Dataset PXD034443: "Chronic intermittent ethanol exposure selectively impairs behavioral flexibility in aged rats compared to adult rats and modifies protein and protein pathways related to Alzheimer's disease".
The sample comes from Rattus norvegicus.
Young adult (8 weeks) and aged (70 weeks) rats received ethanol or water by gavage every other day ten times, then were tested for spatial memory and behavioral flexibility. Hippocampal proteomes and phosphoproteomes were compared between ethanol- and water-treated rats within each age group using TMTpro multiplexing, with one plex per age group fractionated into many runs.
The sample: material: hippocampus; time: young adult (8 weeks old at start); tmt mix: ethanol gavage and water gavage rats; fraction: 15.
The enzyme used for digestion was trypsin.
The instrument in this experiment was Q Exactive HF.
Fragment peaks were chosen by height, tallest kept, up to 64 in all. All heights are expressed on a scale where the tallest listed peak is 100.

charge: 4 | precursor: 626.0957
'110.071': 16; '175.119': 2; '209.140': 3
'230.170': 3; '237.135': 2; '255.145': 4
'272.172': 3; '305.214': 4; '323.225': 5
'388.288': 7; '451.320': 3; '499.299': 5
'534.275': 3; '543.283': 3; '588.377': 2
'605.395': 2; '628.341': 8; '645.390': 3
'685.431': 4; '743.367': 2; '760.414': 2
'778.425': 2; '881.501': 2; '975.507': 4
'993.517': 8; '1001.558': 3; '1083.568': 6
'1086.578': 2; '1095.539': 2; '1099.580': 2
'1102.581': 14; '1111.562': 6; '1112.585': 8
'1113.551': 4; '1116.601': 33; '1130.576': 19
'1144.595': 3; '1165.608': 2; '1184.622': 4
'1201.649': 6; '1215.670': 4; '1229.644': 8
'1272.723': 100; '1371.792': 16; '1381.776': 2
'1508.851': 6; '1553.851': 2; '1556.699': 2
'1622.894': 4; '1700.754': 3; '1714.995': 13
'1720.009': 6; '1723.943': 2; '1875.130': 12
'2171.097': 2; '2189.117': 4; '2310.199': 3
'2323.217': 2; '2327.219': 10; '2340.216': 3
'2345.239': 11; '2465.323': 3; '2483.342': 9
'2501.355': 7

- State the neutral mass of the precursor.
  It comes to 2500.354 Da, via (m/z − 1.00728) × 4.

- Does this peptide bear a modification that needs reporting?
  Reportable modification: yes; a TMTpro tag on K4 and a TMTpro tag on K10.

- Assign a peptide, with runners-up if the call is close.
  ETDK[+304.2071]TNHVPK[+304.2071]DEAGVPR
Estimated probability: 0.99

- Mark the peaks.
  Imm-H 110.071; y1 175.119; int(HV-CO) 209.140; int(HV) 237.135; y2-NH3 255.145; y2 272.172; intact tag 305.214; y5 499.299; y6 628.341; int(PK[+304.2071]D) 645.390; y7 743.367; b4-H2O 760.414; b4 778.425; b6-H2O 975.507; b6 993.517; a7 1102.581; b7-NH3 1113.551; b7 1130.576; a8 1201.649; b8 1229.644; y9 1272.723; y10 1371.792; y11 1508.851; y12 1622.894; y13 1723.943; precursor 2501.355